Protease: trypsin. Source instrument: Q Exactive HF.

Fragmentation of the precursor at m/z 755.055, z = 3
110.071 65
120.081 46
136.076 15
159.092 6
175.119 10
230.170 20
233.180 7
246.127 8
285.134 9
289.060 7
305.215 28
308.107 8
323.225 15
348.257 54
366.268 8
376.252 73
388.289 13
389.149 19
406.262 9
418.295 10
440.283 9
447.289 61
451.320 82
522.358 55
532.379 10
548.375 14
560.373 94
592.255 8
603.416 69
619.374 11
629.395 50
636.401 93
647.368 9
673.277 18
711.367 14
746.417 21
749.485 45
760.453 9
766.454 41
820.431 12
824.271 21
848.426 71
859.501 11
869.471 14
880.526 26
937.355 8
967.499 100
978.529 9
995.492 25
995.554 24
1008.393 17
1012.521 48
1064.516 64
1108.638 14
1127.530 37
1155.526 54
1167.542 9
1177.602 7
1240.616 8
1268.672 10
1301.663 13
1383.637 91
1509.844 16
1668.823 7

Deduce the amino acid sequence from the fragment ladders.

A precursor at m/z 755.055 with charge 3+ means a neutral mass of 2262.143 Da.

The y series is read from the C-terminus and starts from water plus a proton (19.018):
y1 451.320: +432.302 = K(+304.21)
y2 522.358: +71.038 = A
y3 636.401: +114.043 = N
y4 749.485: +113.084 = L/I
y5 880.526: +131.041 = M
y6 995.554: +115.028 = D
y7 1108.638: +113.084 = L/I
y8 1268.672: +160.034 = C(+57.02)
Remainder from the last y ion to MH+: 994.48 = residues left unassigned

Stepping through the b ions from the N-terminus, beginning from a proton (1.007):
b1 376.252: +375.245 = A with the terminal +304.21
b2 447.289: +71.037 = A
b3 560.373: +113.084 = L/I
b4 711.367: +150.994 = C(+47.98)
b5 848.426: +137.059 = H
b6 995.492: +147.066 = F
b7 1155.526: +160.034 = C(+57.02)
b9 1383.637: +228.111 = a gap consistent with D + L/I, or E + V, or M + P

Matched to (tmtpro)-AALC(triox)HFC(cam)IDMLNAK(tmtpro), 2262.146 Da calc. The ladders do not distinguish L from I.

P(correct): 90%
Ion assignments:
967.499  a6
560.373  b3
636.401  y3
1383.637  b9
451.320  y1
376.252  b1
848.426  b5
110.071  Imm-H
447.289  b2
522.358  y2
1155.526  b7
348.257  a1
120.081  Imm-F
749.485  y4
1127.530  a7
305.215  tag ion
880.526  y5
995.492  b6
995.554  y6
389.149  int. C(cam)ID
711.367  b4
1108.638  y7
820.431  a5
619.374  y3-NH3
532.379  a3
1268.672  y8
285.134  int. HF
978.529  y6-NH3
308.107  int. FC(cam)
289.060  int. C(triox)H